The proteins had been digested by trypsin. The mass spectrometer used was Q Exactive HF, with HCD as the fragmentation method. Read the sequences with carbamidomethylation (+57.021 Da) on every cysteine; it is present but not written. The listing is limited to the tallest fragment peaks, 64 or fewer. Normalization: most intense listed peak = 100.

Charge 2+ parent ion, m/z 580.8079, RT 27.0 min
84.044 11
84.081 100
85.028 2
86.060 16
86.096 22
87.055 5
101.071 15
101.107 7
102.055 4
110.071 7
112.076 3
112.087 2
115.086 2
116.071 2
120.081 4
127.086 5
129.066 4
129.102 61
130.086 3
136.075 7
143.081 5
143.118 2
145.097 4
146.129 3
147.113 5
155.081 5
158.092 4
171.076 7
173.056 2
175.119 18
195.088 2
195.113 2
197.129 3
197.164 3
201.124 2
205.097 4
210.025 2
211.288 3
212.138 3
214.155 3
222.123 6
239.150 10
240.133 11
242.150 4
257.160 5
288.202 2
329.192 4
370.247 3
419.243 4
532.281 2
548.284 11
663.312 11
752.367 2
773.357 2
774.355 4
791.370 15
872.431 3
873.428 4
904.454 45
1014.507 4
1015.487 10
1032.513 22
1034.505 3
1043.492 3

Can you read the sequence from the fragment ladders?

With a charge of 2+, the precursor at m/z 580.8079 amounts to 1159.601 Da as a neutral molecule.

y ladder, starting at 19.018 for water plus a proton, read from the C-terminus:
y1 175.119: +156.101 = R
y2 288.202: +113.083 = L/I
y3 419.243: +131.041 = M
y4 548.284: +129.041 = E
y5 663.312: +115.028 = D
y6 791.370: +128.058 = Q
y7 904.454: +113.084 = L/I
y8 1032.513: +128.059 = Q
MH+ - last y ion: 128.10 = K

From the N-terminus, the b series, with one proton (1.007) as its origin:
b2 257.160: +256.153 = a gap consistent with K + Q
b3 370.247: +113.087 = L/I

This spectrum was matched to KQLQDEMLR, which has a computed mass of 1159.602 Da. The steps do not tell L from I, so the letters chosen there are not shown by the ladders.

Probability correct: 99%
Explained peaks:
- 84.081: K-17 immonium
- 904.454: y(7)
- 1032.513: y(8)
- 86.096: L/I immonium
- 175.119: y(1)
- 101.071: Q immonium
- 791.370: y(6)
- 240.133: b(2)-17
- 663.312: y(5)
- 84.044: E-18 immonium
- 548.284: y(4)
- 1015.487: y(8)-17
- 239.150: b(2)-18
- 101.107: a(1)
- 257.160: b(2)
- 419.243: y(3)
- 102.055: E immonium
- 1014.507: y(8)-18
- 158.092: y(1)-17
- 370.247: b(3)
- 288.202: y(2)
- 773.357: y(6)-18
- 112.087: R-17 immonium